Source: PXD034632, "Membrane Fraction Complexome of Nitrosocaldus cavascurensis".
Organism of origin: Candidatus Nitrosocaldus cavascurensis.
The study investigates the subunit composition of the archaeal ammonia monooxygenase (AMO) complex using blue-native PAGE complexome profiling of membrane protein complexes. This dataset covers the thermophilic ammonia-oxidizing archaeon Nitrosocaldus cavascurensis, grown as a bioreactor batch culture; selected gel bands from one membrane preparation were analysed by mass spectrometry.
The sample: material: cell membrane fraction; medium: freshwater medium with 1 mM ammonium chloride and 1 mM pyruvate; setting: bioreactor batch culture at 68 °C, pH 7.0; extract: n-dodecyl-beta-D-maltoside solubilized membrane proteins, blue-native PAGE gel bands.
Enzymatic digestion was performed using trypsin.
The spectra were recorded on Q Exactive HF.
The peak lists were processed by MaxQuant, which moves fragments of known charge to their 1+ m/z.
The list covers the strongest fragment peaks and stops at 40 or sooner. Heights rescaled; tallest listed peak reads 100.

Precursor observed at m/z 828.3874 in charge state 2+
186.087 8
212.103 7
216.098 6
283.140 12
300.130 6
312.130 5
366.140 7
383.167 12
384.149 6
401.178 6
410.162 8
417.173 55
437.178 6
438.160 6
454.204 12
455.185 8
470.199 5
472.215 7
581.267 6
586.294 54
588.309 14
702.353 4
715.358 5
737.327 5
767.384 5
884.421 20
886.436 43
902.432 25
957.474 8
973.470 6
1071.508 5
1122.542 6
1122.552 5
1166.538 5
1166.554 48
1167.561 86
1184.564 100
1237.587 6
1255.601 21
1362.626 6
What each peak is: 588.31 (y6), 702.35 (y7 +N), 886.44 (y9 +PS), 957.47 (y10 +A), 1071.51 (y11 +N), 1184.56 (y12 +P[Oxidation]), 1255.60 (y13 +A), 186.09 (b2 +AN), 300.13 (b3 +N), 401.18 (b4 +T), 472.22 (b5 +A), 1166.55 (y12-H2O), 1237.59 (y13-H2O), 383.17 (b4-H2O), 384.15 (b4-NH3), 454.20 (b5-H2O), 455.19 (b5-NH3), 212.10 (int NP), 216.10 (int NT), 283.14 (int NAP)
Plausible peptides:
1. ANNTAP[Oxidation]NAPSNPATGSR (confidence 0.40)
2. ANNTAPNAP[Oxidation]SNPATGSR (confidence 0.35)
The site of the modification is ambiguous.
Precursor neutral mass: 1654.760 Da